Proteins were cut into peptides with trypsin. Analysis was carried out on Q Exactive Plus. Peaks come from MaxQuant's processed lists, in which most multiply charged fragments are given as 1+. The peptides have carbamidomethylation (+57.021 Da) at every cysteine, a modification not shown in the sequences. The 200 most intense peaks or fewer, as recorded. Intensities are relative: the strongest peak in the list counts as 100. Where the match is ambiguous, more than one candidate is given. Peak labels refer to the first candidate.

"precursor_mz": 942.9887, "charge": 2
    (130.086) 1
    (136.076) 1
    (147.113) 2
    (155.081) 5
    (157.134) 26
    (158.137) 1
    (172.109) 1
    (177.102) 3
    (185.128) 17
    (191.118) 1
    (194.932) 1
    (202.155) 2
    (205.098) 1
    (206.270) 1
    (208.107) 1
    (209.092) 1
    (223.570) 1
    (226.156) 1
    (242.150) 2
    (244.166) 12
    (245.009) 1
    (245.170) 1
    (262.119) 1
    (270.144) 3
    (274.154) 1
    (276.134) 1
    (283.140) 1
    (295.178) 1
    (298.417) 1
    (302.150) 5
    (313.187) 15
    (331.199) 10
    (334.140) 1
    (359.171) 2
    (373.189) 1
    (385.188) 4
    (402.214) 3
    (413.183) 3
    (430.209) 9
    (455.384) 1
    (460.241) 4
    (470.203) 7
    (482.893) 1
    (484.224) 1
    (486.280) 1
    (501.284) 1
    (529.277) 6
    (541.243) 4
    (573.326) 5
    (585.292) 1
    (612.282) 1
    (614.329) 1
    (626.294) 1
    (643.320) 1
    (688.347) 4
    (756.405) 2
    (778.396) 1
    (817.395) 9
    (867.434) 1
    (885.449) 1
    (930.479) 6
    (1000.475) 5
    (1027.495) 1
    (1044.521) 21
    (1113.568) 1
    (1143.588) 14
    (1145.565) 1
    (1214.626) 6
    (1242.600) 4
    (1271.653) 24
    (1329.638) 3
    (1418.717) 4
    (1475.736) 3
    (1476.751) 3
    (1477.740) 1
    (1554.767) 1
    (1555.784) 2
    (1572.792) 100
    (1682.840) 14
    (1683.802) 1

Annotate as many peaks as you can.
y1 at 147.113 | y2 at 244.166 | y3 at 331.199 | y4 at 460.241 | y5 at 573.326 | y6 at 688.347 | y7 at 817.395 | y8 at 930.479 | y9 at 1044.521 | y10 at 1143.588 | y11 at 1214.626 | y12 at 1271.653 | y13 at 1418.717 | y14 at 1475.736 | y15 at 1572.792 | b2 at 185.128 | b3 at 313.187 | b6 at 614.329 | b15 at 1554.767 | y1-NH3 at 130.086 | y2-H2O at 226.156 | y9-NH3 at 1027.495 | y16-H2O at 1682.840 | b3-H2O at 295.178 | a2 at 157.134 | int PG at 155.081 | int GF-CO at 177.102 | int GF at 205.098 | int IQ at 242.150 | int GFG at 262.119 | int FGA at 276.134 | int QPG at 283.140 | int PGF at 302.150 | int PGFG at 359.171 | int QPGF at 430.209 | int PGFGAV at 529.277 | a2 isotope at 158.137 | y2 isotope at 245.170 | y14 isotope at 1476.751

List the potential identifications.
AIQPGFGAVNIEDIESPK (secure, 99%)

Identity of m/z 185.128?
The peak at m/z 185.128 is the ion b2, which here means the first 2 residues (AI), charge 1+.

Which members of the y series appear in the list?
y1, y2, y3, y4, y5, y6, y7, y8, y9, y10, y11, y12, y13, y14 and y15.

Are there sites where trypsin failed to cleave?
None.